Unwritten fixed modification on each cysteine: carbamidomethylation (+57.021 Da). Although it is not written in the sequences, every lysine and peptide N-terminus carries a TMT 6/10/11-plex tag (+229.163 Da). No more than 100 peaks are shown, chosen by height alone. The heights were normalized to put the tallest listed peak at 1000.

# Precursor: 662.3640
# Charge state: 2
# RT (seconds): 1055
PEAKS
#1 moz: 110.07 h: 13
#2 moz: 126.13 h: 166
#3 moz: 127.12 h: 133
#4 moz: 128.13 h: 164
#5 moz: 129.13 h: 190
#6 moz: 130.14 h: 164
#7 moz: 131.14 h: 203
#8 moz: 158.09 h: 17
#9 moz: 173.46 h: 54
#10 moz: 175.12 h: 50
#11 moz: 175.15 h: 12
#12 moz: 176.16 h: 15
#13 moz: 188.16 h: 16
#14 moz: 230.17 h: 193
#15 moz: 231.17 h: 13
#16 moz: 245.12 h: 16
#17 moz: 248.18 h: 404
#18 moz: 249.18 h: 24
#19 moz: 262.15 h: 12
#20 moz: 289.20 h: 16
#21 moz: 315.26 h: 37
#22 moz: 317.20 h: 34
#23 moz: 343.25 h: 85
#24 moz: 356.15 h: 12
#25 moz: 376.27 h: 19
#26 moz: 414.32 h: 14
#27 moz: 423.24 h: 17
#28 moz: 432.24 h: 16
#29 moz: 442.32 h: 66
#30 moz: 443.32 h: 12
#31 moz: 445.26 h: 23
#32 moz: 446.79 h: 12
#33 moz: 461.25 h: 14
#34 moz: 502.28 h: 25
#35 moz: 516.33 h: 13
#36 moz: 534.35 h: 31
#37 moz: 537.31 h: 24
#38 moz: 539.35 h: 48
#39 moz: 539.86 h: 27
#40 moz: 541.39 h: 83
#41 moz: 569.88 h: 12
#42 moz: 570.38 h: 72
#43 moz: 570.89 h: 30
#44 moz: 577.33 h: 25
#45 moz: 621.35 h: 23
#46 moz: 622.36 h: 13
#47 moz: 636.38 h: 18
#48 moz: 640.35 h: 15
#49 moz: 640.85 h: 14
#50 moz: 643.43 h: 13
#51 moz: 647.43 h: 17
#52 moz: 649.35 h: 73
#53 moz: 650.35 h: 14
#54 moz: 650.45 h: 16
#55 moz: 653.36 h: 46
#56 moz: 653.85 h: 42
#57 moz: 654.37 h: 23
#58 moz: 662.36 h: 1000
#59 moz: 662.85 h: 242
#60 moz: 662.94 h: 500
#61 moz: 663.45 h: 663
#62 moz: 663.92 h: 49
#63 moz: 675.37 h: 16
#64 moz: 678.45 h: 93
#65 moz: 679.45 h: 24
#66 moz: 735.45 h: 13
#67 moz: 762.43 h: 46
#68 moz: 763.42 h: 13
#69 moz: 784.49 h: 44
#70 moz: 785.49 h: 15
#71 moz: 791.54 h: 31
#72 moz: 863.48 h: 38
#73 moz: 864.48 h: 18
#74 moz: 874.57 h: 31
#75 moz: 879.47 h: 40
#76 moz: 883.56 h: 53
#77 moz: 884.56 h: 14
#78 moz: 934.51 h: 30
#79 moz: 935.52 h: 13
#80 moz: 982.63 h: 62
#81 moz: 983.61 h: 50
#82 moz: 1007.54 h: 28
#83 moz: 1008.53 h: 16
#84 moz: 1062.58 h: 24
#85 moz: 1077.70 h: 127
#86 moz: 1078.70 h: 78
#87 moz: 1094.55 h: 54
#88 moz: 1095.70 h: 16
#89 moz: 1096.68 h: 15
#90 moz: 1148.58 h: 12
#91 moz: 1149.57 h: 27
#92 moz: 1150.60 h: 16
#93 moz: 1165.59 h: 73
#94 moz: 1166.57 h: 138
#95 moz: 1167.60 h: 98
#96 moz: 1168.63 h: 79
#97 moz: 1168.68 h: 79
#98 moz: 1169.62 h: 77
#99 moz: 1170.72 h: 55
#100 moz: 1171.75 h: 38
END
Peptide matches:
* SQGFITAQSR [very high]
Calculated mass: 1322.7146 Da
Error: -0.8 ppm
Neutral mass: 1322.713 Da
Fragment annotation: 126.13 is tag reporter, 127.12 is tag reporter, 128.13 is tag reporter, 129.13 is tag reporter, 130.14 is tag reporter, 131.14 is tag reporter, 158.09 is y1-NH3, 175.12 is y1, 230.17 is whole tag, 231.17 is whole tag 13C, 245.12 is y2-NH3, 262.15 is y2, 289.20 is a1, 317.20 is b1, 445.26 is b2, 461.25 is y4, 502.28 is b3, 621.35 is a4, 622.36 is a4 13C, 649.35 is b4, 650.35 is b4 13C, 653.36 is prec-H2O^2, 653.85 is prec-NH3^2, 662.36 is prec^2, 675.37 is y6, 762.43 is b5, 863.48 is b6, 864.48 is b6 13C, 879.47 is y8, 934.51 is b7, 935.52 is b7 13C, 1007.54 is y9, 1062.58 is b8

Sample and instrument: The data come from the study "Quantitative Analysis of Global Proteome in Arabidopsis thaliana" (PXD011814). The sample was taken from Arabidopsis thaliana. Recorded for this sample: material: seedling. The enzyme used for digestion was trypsin. The instrument was Q Exactive, and the fragmentation method was HCD.